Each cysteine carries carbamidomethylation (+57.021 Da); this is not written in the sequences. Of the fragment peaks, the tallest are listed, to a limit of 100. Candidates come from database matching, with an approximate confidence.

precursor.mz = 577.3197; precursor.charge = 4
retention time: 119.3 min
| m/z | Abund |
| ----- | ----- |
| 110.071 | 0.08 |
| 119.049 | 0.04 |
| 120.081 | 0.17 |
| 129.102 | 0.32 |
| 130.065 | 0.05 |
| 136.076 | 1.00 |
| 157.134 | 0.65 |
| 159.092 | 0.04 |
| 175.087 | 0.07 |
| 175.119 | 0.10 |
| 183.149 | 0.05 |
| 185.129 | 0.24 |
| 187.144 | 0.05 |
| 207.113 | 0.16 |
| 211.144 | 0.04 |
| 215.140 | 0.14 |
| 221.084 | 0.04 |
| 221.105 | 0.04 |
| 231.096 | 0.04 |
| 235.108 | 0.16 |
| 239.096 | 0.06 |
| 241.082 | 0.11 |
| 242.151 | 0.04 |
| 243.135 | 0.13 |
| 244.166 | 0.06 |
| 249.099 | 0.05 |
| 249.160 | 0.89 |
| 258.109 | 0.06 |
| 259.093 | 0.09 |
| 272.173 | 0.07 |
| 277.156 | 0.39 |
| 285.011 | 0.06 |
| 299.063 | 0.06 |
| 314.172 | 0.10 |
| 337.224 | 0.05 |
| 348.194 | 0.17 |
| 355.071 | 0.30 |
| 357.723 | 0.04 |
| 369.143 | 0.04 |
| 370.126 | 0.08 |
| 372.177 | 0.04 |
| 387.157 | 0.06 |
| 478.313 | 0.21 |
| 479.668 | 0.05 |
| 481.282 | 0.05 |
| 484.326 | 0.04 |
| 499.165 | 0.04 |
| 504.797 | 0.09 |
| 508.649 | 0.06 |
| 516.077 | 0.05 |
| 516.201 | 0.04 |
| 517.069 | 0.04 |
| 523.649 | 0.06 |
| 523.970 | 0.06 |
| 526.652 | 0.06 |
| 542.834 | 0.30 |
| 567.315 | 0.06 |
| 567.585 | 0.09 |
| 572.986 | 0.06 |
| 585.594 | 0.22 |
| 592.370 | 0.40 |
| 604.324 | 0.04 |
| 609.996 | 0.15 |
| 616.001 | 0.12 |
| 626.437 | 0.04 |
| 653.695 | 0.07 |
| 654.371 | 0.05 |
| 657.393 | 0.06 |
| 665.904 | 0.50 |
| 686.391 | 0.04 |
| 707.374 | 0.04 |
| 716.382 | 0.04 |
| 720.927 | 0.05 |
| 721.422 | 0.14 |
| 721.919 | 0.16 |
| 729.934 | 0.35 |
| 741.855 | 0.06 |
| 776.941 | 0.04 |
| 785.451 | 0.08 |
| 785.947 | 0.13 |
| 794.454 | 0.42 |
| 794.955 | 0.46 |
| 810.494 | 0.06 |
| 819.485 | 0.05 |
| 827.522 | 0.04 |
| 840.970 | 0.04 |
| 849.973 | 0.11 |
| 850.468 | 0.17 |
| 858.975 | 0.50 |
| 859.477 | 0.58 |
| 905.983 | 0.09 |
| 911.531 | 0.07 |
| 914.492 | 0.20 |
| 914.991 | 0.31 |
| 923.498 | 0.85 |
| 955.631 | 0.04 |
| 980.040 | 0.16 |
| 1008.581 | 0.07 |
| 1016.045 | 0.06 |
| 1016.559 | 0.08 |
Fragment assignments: 175.119 y_1, 357.723 y_6²⁺, 827.522 y_7, 478.313 y_8²⁺, 542.834 y_9²⁺, 592.370 y_10²⁺, 665.904 y_11²⁺, 729.934 y_12²⁺, 794.454 y_13²⁺, 858.975 y_14²⁺, 572.986 y_14³⁺, 923.498 y_15²⁺, 616.001 y_15³⁺, 980.040 y_16²⁺, 653.695 y_16³⁺, 277.156 b_2, 348.194 b_3, 810.494 y_7-NH3, 657.393 y_11-NH3²⁺, 720.927 y_12-H2O²⁺, 721.422 y_12-NH3²⁺, 785.451 y_13-H2O²⁺, 785.947 y_13-NH3²⁺, 849.973 y_14-H2O²⁺, 850.468 y_14-NH3²⁺, 914.492 y_15-H2O²⁺, 914.991 y_15-NH3²⁺, 249.160 a_2, 157.134 int(AI-CO), 185.129 int(AI), 207.113 int(YA-CO), 215.140 int(IE-CO), 235.108 int(YA), 241.082 int(EE-H2O), 243.135 int(IE), 258.109 int(EQ), 259.093 int(EE), 314.172 int(AIE), 372.177 int(IEE), 120.081 imm. F, 136.076 imm. Y, 721.919 y_12-NH3²⁺ iso1, 794.955 y_13²⁺ iso1, 859.477 y_14²⁺ iso1
Candidates:
#1 IYAIEEEQFVEKLNLRVGR | high
Chemical formula: C104H168N28O31
Intensity explained: 75%
Bond coverage: 13 of 18
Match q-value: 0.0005
Taxon: Homo sapiens

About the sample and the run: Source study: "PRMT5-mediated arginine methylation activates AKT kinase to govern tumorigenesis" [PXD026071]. Source organism: Homo sapiens. Experimental condition: strain: HEK293T; material: cells; genotype: HA-AKT1 overexpression; time: 48 h post transfection; extract: HA immunoprecipitation, AKT1 gel band. The proteins were cleaved with trypsin. Fragmentation by HCD; spectra measured on Orbitrap Fusion Lumos.